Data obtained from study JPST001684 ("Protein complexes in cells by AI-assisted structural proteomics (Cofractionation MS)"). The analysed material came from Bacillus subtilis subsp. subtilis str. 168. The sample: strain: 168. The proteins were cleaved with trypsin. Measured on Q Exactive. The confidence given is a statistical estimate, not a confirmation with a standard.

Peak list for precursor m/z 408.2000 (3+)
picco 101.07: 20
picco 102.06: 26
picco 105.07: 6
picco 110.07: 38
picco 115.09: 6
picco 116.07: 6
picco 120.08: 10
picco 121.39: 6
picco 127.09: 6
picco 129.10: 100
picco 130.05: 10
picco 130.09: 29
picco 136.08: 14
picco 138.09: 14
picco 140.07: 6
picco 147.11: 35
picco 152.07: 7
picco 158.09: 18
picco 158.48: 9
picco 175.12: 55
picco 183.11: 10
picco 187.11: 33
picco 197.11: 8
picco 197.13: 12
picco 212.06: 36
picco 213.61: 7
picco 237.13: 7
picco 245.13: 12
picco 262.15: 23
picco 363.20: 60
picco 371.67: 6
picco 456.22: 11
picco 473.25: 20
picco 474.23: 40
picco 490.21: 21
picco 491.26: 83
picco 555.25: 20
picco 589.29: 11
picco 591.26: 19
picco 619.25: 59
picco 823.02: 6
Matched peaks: y4 = 491.26, y3 = 363.20, b5 = 619.25, y1 = 175.12, y4-NH3 = 474.23, immonium E = 102.06, y2 = 262.15, b4 = 490.21, immonium Q = 101.07, b5-CH4SO = 555.25, y4-H2O = 473.25, a5 = 591.26, y1-NH3 = 158.09, y2-NH3 = 245.13, b2-NH3 = 197.11, y4-H2O++ = 237.13
Best candidate: GREM[Oxidation]ELQTSR, firm, 99%
Modified residues: oxidation on M4
Error: +0.8 ppm
Matched intensity: 53%
Bond coverage: 6 of 9
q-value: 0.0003
Protein: Deoxyadenosine/deoxycytidine kinase (dck, P37529)
Position in protein: 152-161
Organism: Bacillus subtilis
Neutral mass: 1221.578 Da